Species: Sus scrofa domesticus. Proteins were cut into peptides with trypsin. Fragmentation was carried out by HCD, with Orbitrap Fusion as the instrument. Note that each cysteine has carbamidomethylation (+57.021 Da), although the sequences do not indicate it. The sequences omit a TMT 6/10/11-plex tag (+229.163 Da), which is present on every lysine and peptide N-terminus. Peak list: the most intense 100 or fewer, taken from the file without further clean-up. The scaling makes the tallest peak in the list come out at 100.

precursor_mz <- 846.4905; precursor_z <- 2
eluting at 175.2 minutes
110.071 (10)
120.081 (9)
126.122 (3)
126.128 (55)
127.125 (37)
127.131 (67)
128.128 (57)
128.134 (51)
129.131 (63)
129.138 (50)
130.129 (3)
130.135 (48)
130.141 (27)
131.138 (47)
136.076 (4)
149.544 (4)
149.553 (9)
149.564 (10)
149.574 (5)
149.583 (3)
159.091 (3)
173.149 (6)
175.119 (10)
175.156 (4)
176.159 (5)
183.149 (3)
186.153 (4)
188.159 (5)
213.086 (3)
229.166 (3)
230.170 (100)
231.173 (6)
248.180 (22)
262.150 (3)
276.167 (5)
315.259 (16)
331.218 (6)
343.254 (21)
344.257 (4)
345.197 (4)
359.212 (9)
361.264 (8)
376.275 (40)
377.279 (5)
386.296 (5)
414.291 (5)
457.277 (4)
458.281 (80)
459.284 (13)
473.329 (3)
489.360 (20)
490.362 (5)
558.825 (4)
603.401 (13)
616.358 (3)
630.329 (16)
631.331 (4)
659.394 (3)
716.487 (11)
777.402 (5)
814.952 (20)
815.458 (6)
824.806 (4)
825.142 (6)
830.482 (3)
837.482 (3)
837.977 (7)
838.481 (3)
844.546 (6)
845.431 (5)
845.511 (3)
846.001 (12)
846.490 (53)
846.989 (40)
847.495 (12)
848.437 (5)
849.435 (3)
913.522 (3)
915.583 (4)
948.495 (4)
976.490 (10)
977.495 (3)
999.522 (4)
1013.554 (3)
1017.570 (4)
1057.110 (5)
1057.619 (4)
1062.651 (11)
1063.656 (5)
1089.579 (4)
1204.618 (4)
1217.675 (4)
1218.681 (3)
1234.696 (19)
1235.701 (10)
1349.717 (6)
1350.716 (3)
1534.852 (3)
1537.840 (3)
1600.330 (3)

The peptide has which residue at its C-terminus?
That is lysine (K).

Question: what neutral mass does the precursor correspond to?
1690.966 Da. Working: subtract the proton mass 1.00728 from the m/z, then multiply by 2.

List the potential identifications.
LN[Deamidated]GDFAQLNLK
Certainty: very high

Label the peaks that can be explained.
120.081: imm(F)
126.122: reporter
126.128: reporter
127.125: reporter
127.131: reporter
128.128: reporter
128.134: reporter
129.131: reporter
129.138: reporter
130.129: reporter
130.135: reporter
130.141: reporter
131.138: reporter
230.170: intact tag
231.173: intact tag M+1
315.259: a1+
343.254: b1+
344.257: b1+ M+1
376.275: y1+
377.279: y1+ M+1
458.281: b2+
459.284: b2+ M+1
489.360: y2+
490.362: y2+ M+1
603.401: y3+
630.329: b4+
631.331: b4+ M+1
716.487: y4+
777.402: b5+
837.482: p-H2O++
837.977: p-NH3++
838.481: p-NH3++ M+1
844.546: y5+
846.490: p++
846.989: p++ M+1
847.495: p++ M+2
848.437: b6+
849.435: b6+ M+1
915.583: y6+
948.495: a7+
976.490: b7+
977.495: b7+ M+1
1062.651: y7+
1063.656: y7+ M+1
1089.579: b8+
1217.675: y9-NH3+
1218.681: y9-NH3+ M+1
1234.696: y9+
1235.701: y9+ M+1
1349.717: y10+
1350.716: y10+ M+1

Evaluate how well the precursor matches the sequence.
The calculated m/z is 846.4903, so the error is +0.3 ppm.